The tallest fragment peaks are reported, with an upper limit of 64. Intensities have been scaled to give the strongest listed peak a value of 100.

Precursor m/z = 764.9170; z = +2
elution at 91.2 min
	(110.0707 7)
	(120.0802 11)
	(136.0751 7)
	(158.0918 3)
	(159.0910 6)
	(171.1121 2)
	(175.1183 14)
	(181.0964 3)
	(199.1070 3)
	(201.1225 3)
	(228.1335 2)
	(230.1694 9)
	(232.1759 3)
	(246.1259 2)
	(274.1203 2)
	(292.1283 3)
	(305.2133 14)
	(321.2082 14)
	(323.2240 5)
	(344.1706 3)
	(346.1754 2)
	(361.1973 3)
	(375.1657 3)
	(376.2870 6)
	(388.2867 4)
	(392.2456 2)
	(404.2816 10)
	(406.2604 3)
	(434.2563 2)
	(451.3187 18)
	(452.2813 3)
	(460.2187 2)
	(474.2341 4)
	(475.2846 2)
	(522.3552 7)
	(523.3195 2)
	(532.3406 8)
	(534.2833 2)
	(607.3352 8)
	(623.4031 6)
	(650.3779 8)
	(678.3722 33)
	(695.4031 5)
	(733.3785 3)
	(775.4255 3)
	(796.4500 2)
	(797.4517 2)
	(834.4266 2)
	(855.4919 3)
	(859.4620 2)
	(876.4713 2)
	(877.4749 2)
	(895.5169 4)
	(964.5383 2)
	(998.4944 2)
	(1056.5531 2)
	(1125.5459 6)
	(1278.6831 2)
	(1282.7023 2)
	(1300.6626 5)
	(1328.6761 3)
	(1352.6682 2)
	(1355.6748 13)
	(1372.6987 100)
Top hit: [TMTpro]-VQYTVC[Carbamidomethyl]IWR
Estimated confidence: 0.99
Other possibilities: none
PTMs: a TMTpro tag on the N-terminus and carbamidomethylation on C6
Monoisotopic mass: 1527.8193 Da
Explained intensity: 32%
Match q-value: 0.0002
Order not fixed by the main ion series: C6-I7
Explained peaks:
immonium Y 136.0751
y1-NH3 158.0918
immonium W 159.0910
y1 175.1183
intact tag 305.2133
y2-NH3 344.1706
y2 361.1973
a1 376.2870
b1 404.2816
internal TVC[Carbamidomethyl]I 474.2341
b2 532.3406
b3-NH3 678.3722
b3 695.4031
y5 733.3785
b4 796.4500
b4 iso1 797.4517
y6 834.4266
b5 895.5169
y8 1125.5459

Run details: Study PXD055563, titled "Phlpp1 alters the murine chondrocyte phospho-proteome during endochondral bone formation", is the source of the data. The sample material stems from Mus musculus. Protein cleavage by trypsin. Instrument: Orbitrap Fusion Lumos.